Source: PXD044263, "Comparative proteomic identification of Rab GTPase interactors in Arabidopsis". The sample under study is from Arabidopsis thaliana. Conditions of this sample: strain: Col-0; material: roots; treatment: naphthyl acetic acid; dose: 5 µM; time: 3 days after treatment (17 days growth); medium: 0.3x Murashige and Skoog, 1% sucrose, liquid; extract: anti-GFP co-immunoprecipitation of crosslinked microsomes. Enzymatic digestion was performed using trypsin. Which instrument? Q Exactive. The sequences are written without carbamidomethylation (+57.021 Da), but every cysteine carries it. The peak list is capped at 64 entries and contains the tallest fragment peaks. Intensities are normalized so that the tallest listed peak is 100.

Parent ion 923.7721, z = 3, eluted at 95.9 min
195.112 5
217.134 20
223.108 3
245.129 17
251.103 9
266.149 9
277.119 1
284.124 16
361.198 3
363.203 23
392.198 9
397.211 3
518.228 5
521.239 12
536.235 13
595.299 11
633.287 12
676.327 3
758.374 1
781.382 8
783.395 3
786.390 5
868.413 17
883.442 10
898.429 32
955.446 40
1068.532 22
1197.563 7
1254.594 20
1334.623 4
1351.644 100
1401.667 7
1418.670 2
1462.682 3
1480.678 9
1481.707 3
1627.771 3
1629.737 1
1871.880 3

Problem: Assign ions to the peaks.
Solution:
internal PP 195.112
internal PF-28 217.134
internal PF 245.129
a2 251.103
internal PPA 266.149
internal FE 277.119
internal EPG 284.124
y2 361.198
internal PPPA 363.203
internal PFF 392.198
internal PGEL 397.211
b4-18 518.228
internal PFFE 521.239
b4 536.235
y4 595.299
b5 633.287
y11^2+ 676.327
b13^2+ 758.374
y5 781.382
y6 868.413
b8 898.429
y7 955.446
y8 1068.532
y9 1197.563
y10 1254.594
y11-17 1334.623
y11 1351.644
b12 1418.670
y12-18 1462.682
y12 1480.678
y13 1627.771
y15 1871.880

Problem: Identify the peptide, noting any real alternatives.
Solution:
1. DYKEPPPAPFFEPGELSSWSFWR	99%

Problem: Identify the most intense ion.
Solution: That's y11 at m/z 1351.644, in other words the last 11 residues (PGELSSWSFWR), charge 1+.

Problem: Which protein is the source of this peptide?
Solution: Aquaporin PIP1-1 (PIP1-1, P61837), residues 30 to 52.